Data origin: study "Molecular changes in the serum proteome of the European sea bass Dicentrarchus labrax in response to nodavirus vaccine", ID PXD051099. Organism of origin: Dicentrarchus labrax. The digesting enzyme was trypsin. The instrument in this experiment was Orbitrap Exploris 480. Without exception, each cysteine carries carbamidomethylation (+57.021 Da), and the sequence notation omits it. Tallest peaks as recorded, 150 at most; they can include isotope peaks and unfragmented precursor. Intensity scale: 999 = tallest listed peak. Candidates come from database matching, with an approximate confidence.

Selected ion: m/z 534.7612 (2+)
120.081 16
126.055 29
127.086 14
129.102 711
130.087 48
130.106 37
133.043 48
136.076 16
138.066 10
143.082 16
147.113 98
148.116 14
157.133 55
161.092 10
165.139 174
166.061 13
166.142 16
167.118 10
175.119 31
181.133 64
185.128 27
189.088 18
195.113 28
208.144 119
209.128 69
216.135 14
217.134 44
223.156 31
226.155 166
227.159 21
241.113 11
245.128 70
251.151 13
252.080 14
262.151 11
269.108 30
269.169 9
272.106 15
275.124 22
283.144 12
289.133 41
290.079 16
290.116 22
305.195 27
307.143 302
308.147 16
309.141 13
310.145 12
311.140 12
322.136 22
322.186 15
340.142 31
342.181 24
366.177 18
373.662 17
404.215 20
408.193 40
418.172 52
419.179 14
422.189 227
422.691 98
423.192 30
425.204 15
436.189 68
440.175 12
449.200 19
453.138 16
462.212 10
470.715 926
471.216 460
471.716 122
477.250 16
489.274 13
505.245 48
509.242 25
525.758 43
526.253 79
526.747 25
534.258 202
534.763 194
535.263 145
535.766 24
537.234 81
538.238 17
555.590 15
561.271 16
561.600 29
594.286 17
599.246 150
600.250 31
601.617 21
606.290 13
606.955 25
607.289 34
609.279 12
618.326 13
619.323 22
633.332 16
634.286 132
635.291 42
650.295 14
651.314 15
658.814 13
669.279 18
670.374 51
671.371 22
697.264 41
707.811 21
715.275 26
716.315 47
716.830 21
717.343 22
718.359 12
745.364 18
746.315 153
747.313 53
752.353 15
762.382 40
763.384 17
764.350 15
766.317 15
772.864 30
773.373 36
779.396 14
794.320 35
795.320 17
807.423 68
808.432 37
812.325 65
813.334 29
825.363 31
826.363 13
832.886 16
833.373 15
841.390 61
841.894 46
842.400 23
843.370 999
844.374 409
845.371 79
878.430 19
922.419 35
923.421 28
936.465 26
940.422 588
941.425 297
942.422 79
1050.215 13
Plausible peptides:
1. KPPFYECK: 99%
Modifications: only the fixed ones | Molecular formula: C50H73N11O13S | Monoisotopic mass: 1067.5110 Da | Error: -3.0 ppm | Cleavages seen: 7 of 7 | Precursor neutral mass: 1067.508 Da | Order not fixed by the main ion series: none
Peak assignments:
120.081	Imm-F
129.102	y1-H2O
130.087	y1-NH3
130.106	y1-H2O+i
133.043	Imm-C(cam)
136.076	Imm-Y
147.113	y1
148.116	y1+i
167.118	int. PP-CO
195.113	int. PP
208.144	b2-H2O
209.128	b2-NH3
217.134	int. PF-CO
226.155	b2
227.159	b2+i
245.128	int. PF
283.144	int. FY-CO
289.133	y2-H2O
290.079	int. EC
290.116	y2-NH3
305.195	b3-H2O
307.143	y2
308.147	y2+i
311.140	int. FY
342.181	int. PPF
373.662	y5^2
408.193	int. PFY
418.172	y3-H2O
419.179	y3-H2O+i
422.189	y6^2
422.691	y6^2+i
423.192	y6^2+2i
436.189	y3
470.715	y7^2
471.216	y7^2+i
471.716	y7^2+2i
505.245	int. PPFY
525.758	parent-H2O^2
526.253	parent-NH3^2
534.763	parent^2
535.263	parent^2+i
535.766	parent^2+2i
537.234	int. PFYE
538.238	int. PFYE+i
599.246	y4
600.250	y4+i
634.286	int. PPFYE
635.291	int. PPFYE+i
697.264	int. PFYEC
746.315	y5
747.313	y5+i
762.382	b6
763.384	b6+i
794.320	int. PPFYEC
795.320	int. PPFYEC+i
825.363	y6-H2O
826.363	y6-H2O+i
843.370	y6
844.374	y6+i
845.371	y6+2i
922.419	b7
923.421	b7+i
940.422	y7
941.425	y7+i
942.422	y7+2i